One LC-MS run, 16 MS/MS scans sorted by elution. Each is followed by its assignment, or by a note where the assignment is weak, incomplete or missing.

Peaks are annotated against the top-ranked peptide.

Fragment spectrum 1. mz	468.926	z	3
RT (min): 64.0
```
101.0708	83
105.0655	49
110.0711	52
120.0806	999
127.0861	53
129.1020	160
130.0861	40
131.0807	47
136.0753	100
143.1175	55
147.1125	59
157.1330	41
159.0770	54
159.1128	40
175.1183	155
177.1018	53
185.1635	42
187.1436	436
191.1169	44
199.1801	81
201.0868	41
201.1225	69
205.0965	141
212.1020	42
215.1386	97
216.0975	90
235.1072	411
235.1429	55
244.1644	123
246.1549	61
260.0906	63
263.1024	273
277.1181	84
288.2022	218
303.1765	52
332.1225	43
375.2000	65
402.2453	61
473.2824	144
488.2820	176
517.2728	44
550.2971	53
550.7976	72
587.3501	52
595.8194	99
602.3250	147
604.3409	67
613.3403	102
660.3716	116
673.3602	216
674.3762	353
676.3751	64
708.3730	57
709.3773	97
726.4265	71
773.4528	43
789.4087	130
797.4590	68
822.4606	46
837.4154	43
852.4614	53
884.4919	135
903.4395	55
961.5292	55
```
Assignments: 175.1183 = y1, 288.2022 = y2, 660.3716 = y5, 773.4528 = y6, 961.5292 = y8, 595.8194 = y11^2, 215.1386 = b2, 187.1436 = a2
Top hit: TLASASTLEKDLR 99%
Formula: C59H105N17O22 | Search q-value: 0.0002 | Measured neutral mass: 1403.756 Da
Probable second peptide in the scan: DFAEAVAGR, charge 2, m/z 468.23; its peaks: 263.1024 = b2, 303.1765 = y3, 402.2453 = y4, 473.2824 = y5, 602.3250 = y6, 673.3602 = y7

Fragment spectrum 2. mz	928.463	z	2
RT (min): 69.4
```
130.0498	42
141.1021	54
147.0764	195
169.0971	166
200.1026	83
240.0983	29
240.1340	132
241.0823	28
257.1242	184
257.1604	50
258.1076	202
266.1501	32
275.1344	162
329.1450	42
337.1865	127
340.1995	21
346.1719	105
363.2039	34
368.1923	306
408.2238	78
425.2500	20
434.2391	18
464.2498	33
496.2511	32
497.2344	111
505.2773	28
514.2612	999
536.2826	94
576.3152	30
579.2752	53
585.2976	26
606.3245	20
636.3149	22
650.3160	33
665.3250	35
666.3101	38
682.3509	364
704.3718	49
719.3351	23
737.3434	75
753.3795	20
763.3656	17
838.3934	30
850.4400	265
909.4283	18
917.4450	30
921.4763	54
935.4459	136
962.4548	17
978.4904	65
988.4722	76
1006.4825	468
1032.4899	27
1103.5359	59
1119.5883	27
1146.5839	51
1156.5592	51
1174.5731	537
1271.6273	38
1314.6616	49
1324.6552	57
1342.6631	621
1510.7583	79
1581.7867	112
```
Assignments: 147.0764 = y1, 275.1344 = y2, 346.1719 = y3, 514.2612 = y5, 585.2976 = y6, 682.3509 = y7, 850.4400 = y9, 921.4763 = y10, 1119.5883 = y12, 169.0971 = b2, 266.1501 = b3, 363.2039 = b4, 434.2391 = b5, 650.3160 = b7, 737.3434 = b8, 935.4459 = b10, 1006.4825 = b11, 1103.5359 = b12, 1174.5731 = b13, 1271.6273 = b14, 1342.6631 = b15, 1510.7583 = b17, 1581.7867 = b18, 130.0498 = y1-NH3, 257.1242 = y2-H2O, 258.1076 = y2-NH3, 329.1450 = y3-NH3, 497.2344 = y5-NH3, 665.3250 = y7-NH3, 719.3351 = b8-H2O, 988.4722 = b11-H2O, 1156.5592 = b13-H2O, 1324.6552 = b15-H2O, 141.1021 = a2, 978.4904 = a11, 1146.5839 = a13, 1314.6616 = a15, 200.1026 = internal-AQ, 240.1340 = internal-APA, 337.1865 = internal-APAP, 368.1923 = internal-PAAQ, 408.2238 = internal-PAPAA, 464.2498 = internal-PPPAT, 505.2773 = internal-PAPAPA, 536.2826 = internal-PAPAAQ, 579.2752 = internal-PPPATD
Top hit: APPPATDSPTAPAPAPAAQQ 99%
Formula: C81H126N22O28 | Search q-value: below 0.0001 | Measured neutral mass: 1854.911 Da

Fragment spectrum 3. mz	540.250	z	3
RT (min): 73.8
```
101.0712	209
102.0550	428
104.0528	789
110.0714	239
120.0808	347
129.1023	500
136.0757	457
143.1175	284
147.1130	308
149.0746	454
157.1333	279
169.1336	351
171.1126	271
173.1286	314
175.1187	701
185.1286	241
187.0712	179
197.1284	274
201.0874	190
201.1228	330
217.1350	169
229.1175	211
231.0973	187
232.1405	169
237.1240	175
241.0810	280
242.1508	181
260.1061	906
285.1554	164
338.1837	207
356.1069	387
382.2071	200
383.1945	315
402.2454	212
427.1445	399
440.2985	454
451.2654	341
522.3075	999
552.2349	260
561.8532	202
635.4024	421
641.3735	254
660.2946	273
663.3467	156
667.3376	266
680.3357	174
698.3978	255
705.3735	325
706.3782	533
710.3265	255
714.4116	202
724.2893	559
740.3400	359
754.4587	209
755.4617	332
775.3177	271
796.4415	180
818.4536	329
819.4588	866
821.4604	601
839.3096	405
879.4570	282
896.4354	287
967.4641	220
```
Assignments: 175.1187 = y1, 552.2349 = y4, 724.2893 = y6, 839.3096 = y7, 171.1126 = b2, 285.1554 = b3, 382.2071 = b4, 667.3376 = b7, 660.2946 = y6-CH4SO, 775.3177 = y7-CH4SO, 143.1175 = a2, 102.0550 = Imm-E, 104.0528 = Imm-M
Top hit: VANPVADLDGDEM[+15.9949]TR 99%
Formula: C65H107N19O27S | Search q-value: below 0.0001 | Measured neutral mass: 1617.728 Da

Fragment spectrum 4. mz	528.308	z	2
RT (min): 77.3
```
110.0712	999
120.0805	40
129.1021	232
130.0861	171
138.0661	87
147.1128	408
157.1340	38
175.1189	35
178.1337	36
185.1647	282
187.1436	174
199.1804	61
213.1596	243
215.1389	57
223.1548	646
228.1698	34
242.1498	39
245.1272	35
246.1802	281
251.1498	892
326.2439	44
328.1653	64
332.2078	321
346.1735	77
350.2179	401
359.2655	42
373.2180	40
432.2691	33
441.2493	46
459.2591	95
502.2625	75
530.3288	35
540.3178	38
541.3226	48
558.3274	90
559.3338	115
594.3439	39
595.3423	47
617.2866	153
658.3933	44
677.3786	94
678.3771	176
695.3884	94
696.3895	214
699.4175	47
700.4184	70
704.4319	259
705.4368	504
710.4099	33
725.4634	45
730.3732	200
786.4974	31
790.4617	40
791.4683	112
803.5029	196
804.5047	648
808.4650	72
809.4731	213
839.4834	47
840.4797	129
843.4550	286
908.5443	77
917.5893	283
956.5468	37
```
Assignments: 175.1189 = y1, 373.2180 = y3, 502.2625 = y4, 617.2866 = y5, 730.3732 = y6, 843.4550 = y7, 956.5468 = y8, 213.1596 = b2, 326.2439 = b3, 185.1647 = a2
Top hit: VLILDEPTR 60% / VLLLDEPTR 30%
Mass alone cannot separate the I and L versions.
Measured neutral mass: 1054.601 Da
Probable second peptide in the scan: HLVPFTIVK, charge 2, m/z 527.33; its peaks: 147.1128 = y1, 246.1802 = y2, 251.1498 = b2, 350.2179 = b3, 359.2655 = y3, 594.3439 = b5, 695.3884 = b6, 704.4319 = y6, 803.5029 = y7

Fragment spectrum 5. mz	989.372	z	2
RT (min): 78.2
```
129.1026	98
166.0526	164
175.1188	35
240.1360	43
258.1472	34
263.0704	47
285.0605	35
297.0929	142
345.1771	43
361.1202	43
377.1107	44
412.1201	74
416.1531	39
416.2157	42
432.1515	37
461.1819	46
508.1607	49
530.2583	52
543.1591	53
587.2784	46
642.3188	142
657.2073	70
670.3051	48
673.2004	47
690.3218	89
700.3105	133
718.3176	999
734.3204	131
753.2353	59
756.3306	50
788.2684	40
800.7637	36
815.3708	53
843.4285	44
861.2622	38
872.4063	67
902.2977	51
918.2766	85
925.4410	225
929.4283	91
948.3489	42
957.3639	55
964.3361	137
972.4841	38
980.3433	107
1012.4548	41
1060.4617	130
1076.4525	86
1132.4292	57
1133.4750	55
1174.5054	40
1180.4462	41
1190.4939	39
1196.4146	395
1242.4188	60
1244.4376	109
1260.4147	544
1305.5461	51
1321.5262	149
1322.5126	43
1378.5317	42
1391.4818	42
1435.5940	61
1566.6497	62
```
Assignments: 166.0526 = y1, 297.0929 = y2, 412.1201 = y3, 543.1591 = y4, 657.2073 = y6, 902.2977 = y9, 1260.4147 = y13, 1391.4818 = y14, 258.1472 = b2, 345.1771 = b3, 416.2157 = b4, 530.2583 = b6, 587.2784 = b7, 718.3176 = b8, 815.3708 = b9, 872.4063 = b10, 929.4283 = b11, 1076.4525 = b12, 1133.4750 = b13, 1190.4939 = b14, 1321.5262 = b15, 1378.5317 = b16, 1435.5940 = b17, 1196.4146 = y13-CH4SO, 1242.4188 = y13-H2O, 240.1360 = b2-H2O, 700.3105 = b8-H2O, 1012.4548 = b12-CH4SO, 690.3218 = a8, 957.3639 = precursor-CH4SO^2, 361.1202 = internal-GGMD
Top hit: KESAGGGMPGGM[+15.9949]GGMGGMDMM[+15.9949] 65% / KESAGGGMPGGMGGM[+15.9949]GGMDMM[+15.9949] 25%
Localization is not certain.
Measured neutral mass: 1976.729 Da

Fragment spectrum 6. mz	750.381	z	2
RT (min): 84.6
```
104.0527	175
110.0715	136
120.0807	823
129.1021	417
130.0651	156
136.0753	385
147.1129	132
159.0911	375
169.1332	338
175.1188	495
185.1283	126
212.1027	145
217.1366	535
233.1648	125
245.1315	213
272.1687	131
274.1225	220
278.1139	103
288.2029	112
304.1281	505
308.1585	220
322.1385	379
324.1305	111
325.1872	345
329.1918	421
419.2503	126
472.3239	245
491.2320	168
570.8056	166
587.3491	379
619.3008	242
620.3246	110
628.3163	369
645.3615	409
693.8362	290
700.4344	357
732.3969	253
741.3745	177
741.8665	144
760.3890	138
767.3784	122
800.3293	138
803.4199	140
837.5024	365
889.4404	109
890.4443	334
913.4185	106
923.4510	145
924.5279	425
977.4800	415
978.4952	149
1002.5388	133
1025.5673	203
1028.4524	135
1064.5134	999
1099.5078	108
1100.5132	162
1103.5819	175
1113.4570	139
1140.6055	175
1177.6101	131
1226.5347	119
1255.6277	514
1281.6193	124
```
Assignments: 175.1188 = y1, 288.2029 = y2, 472.3239 = y4, 587.3491 = y5, 700.4344 = y6, 837.5024 = y7, 419.2503 = y7^2, 924.5279 = y8, 1025.5673 = y9, 1140.6055 = y10, 570.8056 = y10^2, 1255.6277 = y11, 628.3163 = y11^2, 693.8362 = y12^2, 245.1315 = b2, 800.3293 = b7, 913.4185 = b8, 217.1366 = a2, 741.3745 = precursor-H2O^2, 741.8665 = precursor-NH3^2, 104.0527 = Imm-M, 110.0715 = Imm-H
Top hit: LMDDTSHIDAILR 99%
Formula: C63H106N18O22S | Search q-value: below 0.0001 | Measured neutral mass: 1498.747 Da
Probable second peptide in the scan: SSFISSSAIQNAMR, charge 2, m/z 749.87; its peaks: 322.1385 = b3, 619.3008 = y5, 803.4199 = y7, 977.4800 = y9, 1064.5134 = y10

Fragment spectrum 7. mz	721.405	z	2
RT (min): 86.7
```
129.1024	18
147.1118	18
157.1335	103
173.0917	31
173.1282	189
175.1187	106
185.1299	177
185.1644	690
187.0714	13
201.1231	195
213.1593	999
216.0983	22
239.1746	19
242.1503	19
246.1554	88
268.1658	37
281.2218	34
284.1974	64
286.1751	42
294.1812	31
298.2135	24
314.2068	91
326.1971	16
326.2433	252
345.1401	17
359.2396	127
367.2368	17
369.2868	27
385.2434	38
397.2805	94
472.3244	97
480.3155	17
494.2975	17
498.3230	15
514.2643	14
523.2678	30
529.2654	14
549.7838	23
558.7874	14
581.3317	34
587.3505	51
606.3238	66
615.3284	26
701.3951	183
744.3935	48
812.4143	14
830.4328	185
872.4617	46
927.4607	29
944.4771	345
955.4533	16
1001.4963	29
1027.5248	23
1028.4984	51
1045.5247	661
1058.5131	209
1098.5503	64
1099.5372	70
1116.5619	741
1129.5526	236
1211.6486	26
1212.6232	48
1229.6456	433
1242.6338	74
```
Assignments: 175.1187 = y1, 246.1554 = y2, 359.2396 = y3, 472.3244 = y4, 587.3505 = y5, 701.3951 = y6, 830.4328 = y7, 944.4771 = y8, 1045.5247 = y9, 523.2678 = y9^2, 1116.5619 = y10, 558.7874 = y10^2, 1229.6456 = y11, 615.3284 = y11^2, 213.1593 = b2, 326.2433 = b3, 397.2805 = b4, 498.3230 = b5, 1028.4984 = y9-NH3, 514.2643 = y9-H2O^2, 1098.5503 = y10-H2O, 1099.5372 = y10-NH3, 549.7838 = y10-H2O^2, 1212.6232 = y11-NH3, 606.3238 = y11-H2O^2, 480.3155 = b5-H2O, 185.1644 = a2, 369.2868 = a4, 157.1335 = internal-IA-CO, 173.0917 = internal-AT, 185.1299 = internal-IA, 216.0983 = internal-TN, 268.1658 = internal-IAT-H2O, 284.1974 = internal-VIA, 286.1751 = internal-IAT, 298.2135 = internal-ILA, 345.1401 = internal-TNE
Top hit: LVIATNENDILAR 99%
Formula: C62H108N18O21 | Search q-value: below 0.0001 | Measured neutral mass: 1440.795 Da
Probable second peptide in the scan: SIIAGEQYSTVFK, charge 2, m/z 721.87; its peaks: 147.1118 = y1, 201.1231 = b2, 294.1812 = y2, 314.2068 = b3, 385.2434 = b4, 494.2975 = y4, 581.3317 = y5, 744.3935 = y6, 1001.4963 = y8, 1058.5131 = y9, 1129.5526 = y10, 1242.6338 = y11

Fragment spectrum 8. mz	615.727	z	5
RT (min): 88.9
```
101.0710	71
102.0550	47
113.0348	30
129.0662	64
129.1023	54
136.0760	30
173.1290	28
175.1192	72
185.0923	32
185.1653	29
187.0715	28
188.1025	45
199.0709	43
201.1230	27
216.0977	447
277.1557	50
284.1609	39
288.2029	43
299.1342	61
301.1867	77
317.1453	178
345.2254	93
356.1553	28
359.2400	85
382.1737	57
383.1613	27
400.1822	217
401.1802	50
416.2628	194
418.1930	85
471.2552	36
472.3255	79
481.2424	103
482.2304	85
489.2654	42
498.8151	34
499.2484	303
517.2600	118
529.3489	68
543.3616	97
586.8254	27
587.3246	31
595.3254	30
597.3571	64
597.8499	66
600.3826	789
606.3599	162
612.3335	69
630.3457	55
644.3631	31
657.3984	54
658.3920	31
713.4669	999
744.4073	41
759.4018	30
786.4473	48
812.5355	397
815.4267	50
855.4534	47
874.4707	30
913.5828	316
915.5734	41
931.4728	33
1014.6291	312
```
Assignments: 175.1192 = y1, 288.2029 = y2, 345.2254 = y3, 416.2628 = y4, 529.3489 = y5, 657.3984 = y6, 786.4473 = y7, 586.8254 = b11^2, 185.1653 = a2, 101.0710 = Imm-Q, 102.0550 = Imm-E, 587.3246 = b11^2+i
Top hit: VIHVLTHDSIGVGEDGPTHQPVEQLAGLR 90%
Formula: C134H216N40O43 | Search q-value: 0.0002 | Measured neutral mass: 3073.599 Da
Probable second peptide in the scan: TNTTVIGALALR, charge 2, m/z 615.36; its peaks: 216.0977 = b2, 317.1453 = b3, 359.2400 = y3, 418.1930 = b4, 472.3255 = y4, 517.2600 = b5, 543.3616 = y5, 600.3826 = y6, 630.3457 = b6, 713.4669 = y7, 812.5355 = y8, 913.5828 = y9, 1014.6291 = y10

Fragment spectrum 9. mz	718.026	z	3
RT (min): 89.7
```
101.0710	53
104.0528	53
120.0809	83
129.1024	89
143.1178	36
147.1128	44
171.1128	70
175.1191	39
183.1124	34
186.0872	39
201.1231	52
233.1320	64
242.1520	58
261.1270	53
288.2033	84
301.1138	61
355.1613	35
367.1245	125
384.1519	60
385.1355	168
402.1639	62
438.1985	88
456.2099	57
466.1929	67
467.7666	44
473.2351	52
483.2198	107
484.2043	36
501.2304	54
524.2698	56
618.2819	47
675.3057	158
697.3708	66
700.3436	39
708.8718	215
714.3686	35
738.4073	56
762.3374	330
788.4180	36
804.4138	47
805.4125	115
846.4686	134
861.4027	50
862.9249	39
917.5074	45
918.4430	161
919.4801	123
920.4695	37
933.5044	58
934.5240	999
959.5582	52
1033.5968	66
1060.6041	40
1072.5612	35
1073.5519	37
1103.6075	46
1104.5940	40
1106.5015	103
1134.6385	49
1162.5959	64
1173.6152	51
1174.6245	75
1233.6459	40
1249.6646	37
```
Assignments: 175.1191 = y1, 618.2819 = y6, 675.3057 = y7, 762.3374 = y8, 861.4027 = y9, 1106.5015 = y12, 933.5044 = b8, 1103.6075 = b10, 104.0528 = Imm-M, 120.0809 = Imm-F
Top hit: LKNTDLTFIGMGVSGGEEGAR 90%
Formula: C91H150N26O32S | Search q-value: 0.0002 | Measured neutral mass: 2151.056 Da

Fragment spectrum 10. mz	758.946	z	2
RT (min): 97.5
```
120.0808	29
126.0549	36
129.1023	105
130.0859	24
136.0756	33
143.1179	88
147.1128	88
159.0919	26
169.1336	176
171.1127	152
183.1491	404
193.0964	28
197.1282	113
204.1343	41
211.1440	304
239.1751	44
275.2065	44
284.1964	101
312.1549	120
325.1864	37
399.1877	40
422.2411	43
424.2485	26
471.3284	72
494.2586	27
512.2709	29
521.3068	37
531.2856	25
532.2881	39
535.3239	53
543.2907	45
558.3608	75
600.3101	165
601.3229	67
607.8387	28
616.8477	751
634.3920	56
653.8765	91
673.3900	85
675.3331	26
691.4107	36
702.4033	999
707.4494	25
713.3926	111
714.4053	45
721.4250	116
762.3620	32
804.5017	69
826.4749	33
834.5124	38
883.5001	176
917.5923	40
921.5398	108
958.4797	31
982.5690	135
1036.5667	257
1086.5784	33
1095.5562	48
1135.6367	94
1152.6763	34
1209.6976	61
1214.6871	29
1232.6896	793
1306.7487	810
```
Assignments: 147.1128 = y1, 204.1343 = y2, 543.2907 = y6, 600.3101 = y7, 713.3926 = y8, 826.4749 = y9, 883.5001 = y10, 982.5690 = y11, 1152.6763 = y13, 1209.6976 = y14, 1306.7487 = y15, 653.8765 = y15^2, 702.4033 = y16^2, 211.1440 = b2, 422.2411 = b5, 535.3239 = b6, 634.3920 = b7, 691.4107 = b8, 804.5017 = b9, 129.1023 = y1-H2O, 130.0859 = y1-NH3, 1135.6367 = y13-NH3, 183.1491 = a2, 143.1179 = internal-GI-CO, 171.1127 = internal-GI, 284.1964 = internal-GII, 325.1864 = internal-PGGI, 521.3068 = internal-PPGGIV
Top hit: LPPGGIVGIIGPNGAGK 99%
Formula: C69H117N19O19 | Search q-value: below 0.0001 | Measured neutral mass: 1515.877 Da

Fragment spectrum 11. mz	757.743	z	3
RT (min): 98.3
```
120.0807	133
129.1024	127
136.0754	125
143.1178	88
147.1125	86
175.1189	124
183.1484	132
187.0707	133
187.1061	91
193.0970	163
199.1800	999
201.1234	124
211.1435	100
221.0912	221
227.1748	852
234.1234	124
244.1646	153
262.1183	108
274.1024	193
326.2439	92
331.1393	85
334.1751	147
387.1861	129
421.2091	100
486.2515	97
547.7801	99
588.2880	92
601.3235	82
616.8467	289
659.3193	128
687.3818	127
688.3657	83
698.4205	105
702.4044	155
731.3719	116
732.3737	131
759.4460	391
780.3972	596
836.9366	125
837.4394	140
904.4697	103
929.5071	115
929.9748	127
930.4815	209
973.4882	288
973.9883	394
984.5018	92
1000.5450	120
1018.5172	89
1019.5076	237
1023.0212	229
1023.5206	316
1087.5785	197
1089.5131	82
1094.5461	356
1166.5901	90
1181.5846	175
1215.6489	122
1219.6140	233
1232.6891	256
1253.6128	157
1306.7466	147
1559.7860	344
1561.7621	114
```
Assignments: 175.1189 = y1, 904.4697 = y7, 1019.5076 = y8, 1219.6140 = y10, 1559.7860 = y14, 780.3972 = y14^2, 836.9366 = y15^2, 929.9748 = y17^2, 973.4882 = y18^2, 1023.0212 = y19^2, 227.1748 = b2, 326.2439 = b3, 199.1800 = a2, 274.1024 = internal-SGE, 387.1861 = internal-EKE, 486.2515 = internal-IDEK, 837.4394 = y15^2+i, 930.4815 = y17^2+i, 973.9883 = y18^2+i, 1023.5206 = y19^2+i
Top hit: LIVSGELPSGVSIDEKELTER 99%
Formula: C98H167N25O36 | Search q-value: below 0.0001 | Measured neutral mass: 2270.207 Da

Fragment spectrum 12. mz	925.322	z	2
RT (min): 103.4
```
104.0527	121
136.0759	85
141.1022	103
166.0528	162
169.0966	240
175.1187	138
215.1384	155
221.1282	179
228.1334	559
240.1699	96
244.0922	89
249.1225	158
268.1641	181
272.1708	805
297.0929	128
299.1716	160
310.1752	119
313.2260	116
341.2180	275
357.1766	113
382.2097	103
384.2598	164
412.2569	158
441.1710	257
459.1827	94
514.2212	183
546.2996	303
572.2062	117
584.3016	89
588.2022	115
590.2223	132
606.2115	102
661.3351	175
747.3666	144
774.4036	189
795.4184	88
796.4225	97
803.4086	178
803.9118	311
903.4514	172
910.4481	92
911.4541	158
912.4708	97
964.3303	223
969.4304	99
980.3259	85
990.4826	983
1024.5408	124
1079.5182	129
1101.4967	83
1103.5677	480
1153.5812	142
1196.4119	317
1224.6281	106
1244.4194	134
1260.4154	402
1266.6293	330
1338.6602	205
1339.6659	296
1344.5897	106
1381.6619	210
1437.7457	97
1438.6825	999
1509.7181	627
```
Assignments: 297.0929 = y2, 1260.4154 = y13, 459.1827 = b6, 590.2223 = b7, 441.1710 = b6-H2O, 572.2062 = b7-H2O, 104.0527 = Imm-M
Top hit: ESAGGGMPGGM[+15.9949]GGMGGMDM[+15.9949]M 15% / ESAGGGMPGGMGGM[+15.9949]GGMDM[+15.9949]M 10% / ESAGGGMPGGM[+15.9949]GGMGGMDMM[+15.9949] 10% / ESAGGGMPGGMGGMGGM[+15.9949]DM[+15.9949]M 5%
Localization is not certain.
Measured neutral mass: 1848.629 Da
Probable second peptide in the scan: AGVLAGDYISEIDGQSVR, charge 2, m/z 925.47; its peaks: 175.1187 = y1, 228.1334 = b3, 341.2180 = b4, 412.2569 = b5, 546.2996 = y5, 584.3016 = b7, 747.3666 = b8, 903.4514 = y8, 990.4826 = y9, 1103.5677 = y10, 1266.6293 = y11, 1381.6619 = y12, 1438.6825 = y13, 1509.7181 = y14

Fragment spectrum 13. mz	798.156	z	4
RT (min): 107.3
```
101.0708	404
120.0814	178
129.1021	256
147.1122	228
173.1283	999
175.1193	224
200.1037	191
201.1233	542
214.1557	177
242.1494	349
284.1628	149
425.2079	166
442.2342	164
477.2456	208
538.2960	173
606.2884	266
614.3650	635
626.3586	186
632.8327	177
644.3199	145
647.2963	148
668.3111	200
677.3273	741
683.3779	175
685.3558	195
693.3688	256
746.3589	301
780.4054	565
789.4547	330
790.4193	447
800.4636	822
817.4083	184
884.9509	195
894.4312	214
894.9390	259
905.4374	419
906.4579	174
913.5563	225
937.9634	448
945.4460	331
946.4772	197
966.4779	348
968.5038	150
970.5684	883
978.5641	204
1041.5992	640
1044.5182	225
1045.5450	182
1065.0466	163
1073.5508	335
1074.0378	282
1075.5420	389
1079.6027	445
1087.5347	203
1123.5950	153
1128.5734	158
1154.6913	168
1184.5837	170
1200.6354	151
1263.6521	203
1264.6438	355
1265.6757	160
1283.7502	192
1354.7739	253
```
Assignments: 147.1122 = y1, 477.2456 = y4, 606.2884 = y5, 677.3273 = y6, 790.4193 = y7, 905.4374 = y8, 1075.5420 = y10, 937.9634 = y18^2, 1073.5508 = y21^2, 201.1233 = b2, 647.2963 = b6, 746.3589 = b7, 945.4460 = b9, 1044.5182 = b10, 129.1021 = y1-H2O, 1065.0466 = y21-NH3^2, 1263.6521 = y25-NH3^2, 284.1628 = b3-H2O, 1184.5837 = b12-H2O, 173.1283 = a2, 101.0708 = Imm-Q
Top hit: ISTSEEVAQVGTISANGDKQVGLDIAEAMQK 90%
Formula: C133H225N37O51S | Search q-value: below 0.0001 | Measured neutral mass: 3188.595 Da
Probable second peptide in the scan: QLAELAGISVPTIQR, charge 2, m/z 798.46; its peaks: 175.1193 = y1, 242.1494 = b2, 614.3650 = y5, 800.4636 = y7, 970.5684 = y9, 1041.5992 = y10, 1079.6027 = b11, 1154.6913 = y11, 1354.7739 = y13

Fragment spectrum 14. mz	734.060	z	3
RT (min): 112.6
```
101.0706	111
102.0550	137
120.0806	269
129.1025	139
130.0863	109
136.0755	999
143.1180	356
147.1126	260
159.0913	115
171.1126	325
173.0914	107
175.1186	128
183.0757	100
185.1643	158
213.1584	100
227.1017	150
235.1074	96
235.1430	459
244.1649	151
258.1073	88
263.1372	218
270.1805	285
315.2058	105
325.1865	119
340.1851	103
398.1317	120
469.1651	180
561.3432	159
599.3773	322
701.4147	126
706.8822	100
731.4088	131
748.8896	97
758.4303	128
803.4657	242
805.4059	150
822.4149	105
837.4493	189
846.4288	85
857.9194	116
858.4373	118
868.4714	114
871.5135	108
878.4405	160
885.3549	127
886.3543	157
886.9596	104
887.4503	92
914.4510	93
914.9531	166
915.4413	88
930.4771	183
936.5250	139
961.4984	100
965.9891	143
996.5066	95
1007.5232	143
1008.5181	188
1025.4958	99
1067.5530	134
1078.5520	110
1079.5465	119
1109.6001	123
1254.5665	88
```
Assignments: 175.1186 = y1, 731.4088 = y7, 868.4714 = y8, 996.5066 = y9, 1109.6001 = y10, 706.8822 = y13^2, 886.9596 = y17^2, 930.4771 = y18^2, 965.9891 = y19^2, 171.1126 = b2, 270.1805 = b3, 878.4405 = y17-NH3^2, 143.1180 = a2, 101.0706 = Imm-Q, 120.0806 = Imm-F
Top hit: GIVASSAAMGFVLQHGIGDTIR 90%
Formula: C96H158N28O29S | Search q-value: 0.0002 | Measured neutral mass: 2199.158 Da
Probable second peptide in the scan: YVEGGSYEYAAGM[+15.9949]GFPELIK, charge 3, m/z 733.01; its peaks: 147.1126 = y1, 263.1372 = b2, 599.3773 = y5, 803.4657 = y7, 885.3549 = b8, 1007.5232 = y9, 1078.5520 = y10

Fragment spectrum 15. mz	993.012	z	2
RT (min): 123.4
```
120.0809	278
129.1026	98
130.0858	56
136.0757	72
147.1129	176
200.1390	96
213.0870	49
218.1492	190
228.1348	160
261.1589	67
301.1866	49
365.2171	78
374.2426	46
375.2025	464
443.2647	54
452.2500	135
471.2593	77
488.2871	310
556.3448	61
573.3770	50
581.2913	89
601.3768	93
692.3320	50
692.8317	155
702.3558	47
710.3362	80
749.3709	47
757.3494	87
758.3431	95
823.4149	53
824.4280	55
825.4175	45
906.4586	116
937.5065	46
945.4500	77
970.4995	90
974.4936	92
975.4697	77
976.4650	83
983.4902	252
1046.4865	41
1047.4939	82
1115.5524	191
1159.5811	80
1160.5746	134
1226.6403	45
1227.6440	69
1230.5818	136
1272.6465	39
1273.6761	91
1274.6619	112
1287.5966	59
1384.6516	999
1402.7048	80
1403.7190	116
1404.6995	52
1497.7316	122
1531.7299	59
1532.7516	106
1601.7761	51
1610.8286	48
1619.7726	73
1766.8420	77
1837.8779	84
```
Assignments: 945.4500 = y9, 1115.5524 = y11, 1230.5818 = y12, 1287.5966 = y13, 1384.6516 = y14, 692.8317 = y14^2, 1497.7316 = y15, 749.3709 = y15^2, 1610.8286 = y16, 228.1348 = b2, 375.2025 = b3, 488.2871 = b4, 601.3768 = b5, 471.2593 = b4-NH3, 200.1390 = a2, 573.3770 = a5, 261.1589 = internal-LF, 374.2426 = internal-LFL, 120.0809 = Imm-F
Top hit: NLFLLPGDGIGPEAMGEVR 90%
Formula: C88H141N23O27S | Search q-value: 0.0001 | Measured neutral mass: 1984.009 Da

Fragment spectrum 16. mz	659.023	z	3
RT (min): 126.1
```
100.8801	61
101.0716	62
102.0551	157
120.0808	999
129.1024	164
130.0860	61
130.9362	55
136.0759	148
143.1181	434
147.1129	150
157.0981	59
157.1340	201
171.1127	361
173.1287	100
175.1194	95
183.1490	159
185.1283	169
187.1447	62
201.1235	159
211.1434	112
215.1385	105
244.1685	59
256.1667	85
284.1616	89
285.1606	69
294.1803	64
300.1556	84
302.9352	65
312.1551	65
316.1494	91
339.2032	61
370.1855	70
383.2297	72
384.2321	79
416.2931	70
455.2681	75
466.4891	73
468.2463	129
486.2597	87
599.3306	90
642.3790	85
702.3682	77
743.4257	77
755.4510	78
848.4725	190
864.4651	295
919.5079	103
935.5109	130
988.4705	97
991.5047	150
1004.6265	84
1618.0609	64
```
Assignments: 147.1129 = y1, 416.2931 = y4, 864.4651 = y8, 935.5109 = y9, 468.2463 = y9^2, 171.1127 = b2, 300.1556 = b3, 486.2597 = b5, 599.3306 = b6, 129.1024 = y1-H2O, 130.0860 = y1-NH3, 143.1181 = a2, 157.0981 = internal-GV, 157.1340 = internal-LA-CO, 173.1287 = internal-LS-CO, 183.1490 = internal-PL-CO, 185.1283 = internal-LA, 201.1235 = internal-LS, 211.1434 = internal-PL, 316.1494 = internal-ESV, 339.2032 = internal-GPLA, 102.0551 = Imm-E, 120.0808 = Imm-F
Top hit: GIESVLSSGPLAGFPM[+15.9949]LGVK 90%
Formula: C89H147N21O27S | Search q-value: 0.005 | Measured neutral mass: 1974.047 Da

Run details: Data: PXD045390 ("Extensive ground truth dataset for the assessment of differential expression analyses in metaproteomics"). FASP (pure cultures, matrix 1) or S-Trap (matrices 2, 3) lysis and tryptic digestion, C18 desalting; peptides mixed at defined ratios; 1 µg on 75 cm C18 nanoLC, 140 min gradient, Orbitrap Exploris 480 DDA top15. Proteins were cut into peptides with trypsin. For these measurements the instrument was Orbitrap Exploris 480 and fragmentation was done by HCD.